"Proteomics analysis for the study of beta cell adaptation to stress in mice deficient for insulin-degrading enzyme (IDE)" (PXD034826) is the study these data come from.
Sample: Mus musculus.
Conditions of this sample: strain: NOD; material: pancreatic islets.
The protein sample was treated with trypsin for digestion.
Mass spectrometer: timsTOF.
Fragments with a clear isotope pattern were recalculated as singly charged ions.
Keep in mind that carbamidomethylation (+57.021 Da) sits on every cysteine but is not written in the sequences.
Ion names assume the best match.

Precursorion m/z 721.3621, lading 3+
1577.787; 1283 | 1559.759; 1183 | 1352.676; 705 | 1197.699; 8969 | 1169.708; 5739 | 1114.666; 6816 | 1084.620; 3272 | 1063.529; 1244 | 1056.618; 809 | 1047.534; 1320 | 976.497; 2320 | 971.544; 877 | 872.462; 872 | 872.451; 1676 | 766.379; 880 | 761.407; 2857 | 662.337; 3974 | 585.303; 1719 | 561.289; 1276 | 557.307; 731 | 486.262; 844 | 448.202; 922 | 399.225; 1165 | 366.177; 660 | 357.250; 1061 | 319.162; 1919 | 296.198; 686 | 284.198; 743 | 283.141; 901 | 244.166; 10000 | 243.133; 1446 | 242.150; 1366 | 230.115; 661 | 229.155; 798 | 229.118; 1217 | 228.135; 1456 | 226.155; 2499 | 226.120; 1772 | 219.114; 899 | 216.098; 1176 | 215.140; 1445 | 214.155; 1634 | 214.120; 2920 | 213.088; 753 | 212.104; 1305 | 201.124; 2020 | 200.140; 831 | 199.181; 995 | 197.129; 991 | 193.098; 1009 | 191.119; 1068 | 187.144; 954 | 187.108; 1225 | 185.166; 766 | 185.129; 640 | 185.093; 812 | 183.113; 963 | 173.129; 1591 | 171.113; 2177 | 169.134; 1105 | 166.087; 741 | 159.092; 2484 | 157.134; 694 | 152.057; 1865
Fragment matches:
- 319.16: y3 +GDK
- 448.20: y4 +E
- 561.29: y5 +L
- 662.34: y6 +T
- 761.41: y7 +V
- 976.50: y9 +SQ
- 1047.53: y10 +A
- 1352.68: y13 +GTF
- 1577.79: y15 +PQ
- 171.11: b2 +GL
- 284.20: b3 +L
- 399.23: b4 +D
- 585.30: b5 +W
- 557.31: a5
- 283.14: int(PQG)
- 159.09: W immonium
Possible sequences:
1) GLLDWPQGTFASQVTLEGDK, 0.99
Cleavages seen: 12 of 19
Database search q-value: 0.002
Measured neutral mass: 2161.064 Da
Residues whose order the peaks leave open: G1-L2, P6-Q7, G8-F10, S12-Q13, G18-K20